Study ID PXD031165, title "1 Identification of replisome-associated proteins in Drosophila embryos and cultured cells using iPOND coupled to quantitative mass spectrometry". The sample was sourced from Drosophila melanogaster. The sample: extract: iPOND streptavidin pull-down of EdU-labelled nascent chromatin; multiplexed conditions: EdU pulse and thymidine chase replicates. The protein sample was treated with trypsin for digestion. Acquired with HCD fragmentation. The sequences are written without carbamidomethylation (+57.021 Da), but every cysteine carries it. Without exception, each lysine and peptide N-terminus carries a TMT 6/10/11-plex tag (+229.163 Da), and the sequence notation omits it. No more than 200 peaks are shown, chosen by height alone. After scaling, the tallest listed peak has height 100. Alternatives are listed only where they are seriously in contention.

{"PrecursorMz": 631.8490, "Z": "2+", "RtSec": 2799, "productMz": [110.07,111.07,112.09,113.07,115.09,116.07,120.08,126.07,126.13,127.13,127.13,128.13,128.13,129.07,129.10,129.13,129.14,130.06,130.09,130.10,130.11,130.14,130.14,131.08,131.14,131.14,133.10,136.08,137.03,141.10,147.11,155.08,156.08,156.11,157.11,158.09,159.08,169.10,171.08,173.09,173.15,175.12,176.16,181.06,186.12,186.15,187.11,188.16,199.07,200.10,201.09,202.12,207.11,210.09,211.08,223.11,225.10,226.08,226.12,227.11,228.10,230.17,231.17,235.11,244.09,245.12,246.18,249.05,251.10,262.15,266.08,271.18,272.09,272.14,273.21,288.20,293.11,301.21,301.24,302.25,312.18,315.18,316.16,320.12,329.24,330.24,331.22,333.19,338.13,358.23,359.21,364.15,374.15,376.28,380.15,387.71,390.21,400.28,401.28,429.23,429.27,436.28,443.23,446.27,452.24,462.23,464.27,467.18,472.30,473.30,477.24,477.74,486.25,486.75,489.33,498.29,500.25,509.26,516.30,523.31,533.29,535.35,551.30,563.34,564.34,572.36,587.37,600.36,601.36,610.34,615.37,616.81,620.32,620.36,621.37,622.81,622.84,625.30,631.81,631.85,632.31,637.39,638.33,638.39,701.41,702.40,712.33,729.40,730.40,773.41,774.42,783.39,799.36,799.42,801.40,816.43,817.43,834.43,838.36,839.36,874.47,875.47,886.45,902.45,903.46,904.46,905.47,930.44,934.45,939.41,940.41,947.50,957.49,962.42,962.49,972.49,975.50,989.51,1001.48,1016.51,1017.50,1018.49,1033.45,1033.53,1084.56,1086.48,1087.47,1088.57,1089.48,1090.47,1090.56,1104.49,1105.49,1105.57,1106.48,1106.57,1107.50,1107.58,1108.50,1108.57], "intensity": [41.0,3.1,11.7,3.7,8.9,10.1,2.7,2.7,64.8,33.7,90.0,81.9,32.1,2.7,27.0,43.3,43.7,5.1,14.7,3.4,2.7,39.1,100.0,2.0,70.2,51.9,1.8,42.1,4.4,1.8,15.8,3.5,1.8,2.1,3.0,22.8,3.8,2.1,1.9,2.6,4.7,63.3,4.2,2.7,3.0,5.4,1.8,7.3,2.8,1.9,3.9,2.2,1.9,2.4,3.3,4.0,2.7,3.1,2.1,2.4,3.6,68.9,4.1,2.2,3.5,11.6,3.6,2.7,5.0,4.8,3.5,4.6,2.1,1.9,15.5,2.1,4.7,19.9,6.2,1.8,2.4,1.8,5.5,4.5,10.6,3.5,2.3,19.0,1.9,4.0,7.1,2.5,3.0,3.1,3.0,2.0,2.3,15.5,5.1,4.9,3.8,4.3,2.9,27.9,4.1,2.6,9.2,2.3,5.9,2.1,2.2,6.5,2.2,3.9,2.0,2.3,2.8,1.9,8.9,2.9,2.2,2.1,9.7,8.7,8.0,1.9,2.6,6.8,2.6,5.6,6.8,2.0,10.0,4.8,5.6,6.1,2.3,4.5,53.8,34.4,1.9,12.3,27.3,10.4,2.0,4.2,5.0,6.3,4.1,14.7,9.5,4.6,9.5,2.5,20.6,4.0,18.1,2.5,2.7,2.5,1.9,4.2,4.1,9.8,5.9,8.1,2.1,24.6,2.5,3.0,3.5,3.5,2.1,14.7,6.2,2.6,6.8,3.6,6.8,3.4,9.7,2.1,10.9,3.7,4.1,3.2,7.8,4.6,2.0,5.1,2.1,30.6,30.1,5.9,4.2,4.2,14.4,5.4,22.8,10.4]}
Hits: {"AGASVSDSAIR": "very strong"}
Mods: only the fixed ones
Elemental formula: C49[13C]4H92N15[15N]O19
Monoisotopic mass: 1261.6829 Da
Error: +0.4 ppm
Share of listed intensity explained: 50%
Bond coverage: 10 of 10
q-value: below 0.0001
Species: Drosophila melanogaster
Order not fixed by the main ion series: none
Marked peaks:
175.12: y1
288.20: y2
446.27: y4
834.43: y8
962.49: y10
301.21: b1
358.23: b2
429.27: b3
516.30: b4
615.37: b5
702.40: b6
817.43: b7
904.46: b8
975.50: b9
157.11: y1-H2O
158.09: y1-NH3
271.18: y2-NH3
816.43: y8-H2O
498.29: b4-H2O
799.42: b7-H2O
886.45: b8-H2O
957.49: b9-H2O
273.21: a1
587.37: a5
947.50: a9
622.84: prec-H2O(2+)
631.85: prec(2+)
112.09: Imm-R-NH3
230.17: tag ion
126.13: reporter ion
127.13: reporter ion
127.13: reporter ion
128.13: reporter ion
128.13: reporter ion
129.13: reporter ion
129.14: reporter ion
130.14: reporter ion
130.14: reporter ion
131.14: reporter ion
131.14: reporter ion
231.17: tag ion 13C